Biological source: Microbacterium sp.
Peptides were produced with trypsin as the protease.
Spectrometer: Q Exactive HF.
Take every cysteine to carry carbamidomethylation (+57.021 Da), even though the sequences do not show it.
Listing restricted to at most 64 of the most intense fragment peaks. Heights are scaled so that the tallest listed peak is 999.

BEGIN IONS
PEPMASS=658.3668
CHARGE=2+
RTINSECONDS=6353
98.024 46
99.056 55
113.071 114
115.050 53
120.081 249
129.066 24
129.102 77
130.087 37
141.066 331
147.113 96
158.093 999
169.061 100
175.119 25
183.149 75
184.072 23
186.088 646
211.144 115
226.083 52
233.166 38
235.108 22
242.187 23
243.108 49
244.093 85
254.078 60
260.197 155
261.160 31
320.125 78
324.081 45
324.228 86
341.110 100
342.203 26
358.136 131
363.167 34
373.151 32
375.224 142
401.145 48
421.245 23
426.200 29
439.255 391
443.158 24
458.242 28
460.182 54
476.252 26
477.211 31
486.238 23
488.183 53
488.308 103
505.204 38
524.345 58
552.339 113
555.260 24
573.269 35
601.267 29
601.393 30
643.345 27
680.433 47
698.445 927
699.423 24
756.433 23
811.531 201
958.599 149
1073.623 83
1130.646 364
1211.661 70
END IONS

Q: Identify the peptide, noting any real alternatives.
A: NAGDFLPLLDLK, 0.99

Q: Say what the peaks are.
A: 120.081 = immonium F | 129.066 = internal AG | 129.102 = y(1)-H2O | 130.087 = y(1)-NH3 | 147.113 = y(1) | 158.093 = a(2) | 169.061 = b(2)-NH3 | 183.149 = internal LP-CO | 186.088 = b(2) | 211.144 = internal LP | 226.083 = b(3)-NH3 | 233.166 = internal FL-CO | 242.187 = y(2)-H2O | 243.108 = b(3) | 244.093 = internal AGD | 260.197 = y(2) | 261.160 = internal FL | 320.125 = internal GDF | 324.228 = internal LPL | 341.110 = b(4)-NH3 | 342.203 = internal LLD | 358.136 = b(4) | 375.224 = y(3) | 439.255 = internal PLLD | 477.211 = a(5) | 488.183 = b(5)-NH3 | 488.308 = y(4) | 505.204 = b(5) | 552.339 = internal PLLDL | 601.267 = b(6)-NH3 | 601.393 = y(5) | 680.433 = y(6)-H2O | 698.445 = y(6) | 811.531 = y(7) | 958.599 = y(8) | 1073.623 = y(9) | 1130.646 = y(10)

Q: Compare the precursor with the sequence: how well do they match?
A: Against the calculated m/z of 658.3665, the error is +0.5 ppm.

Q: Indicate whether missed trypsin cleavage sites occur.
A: No.

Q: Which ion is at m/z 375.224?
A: The ion y(3) gives the peak at m/z 375.224; it corresponds to the last 3 residues (DLK), charge 1+.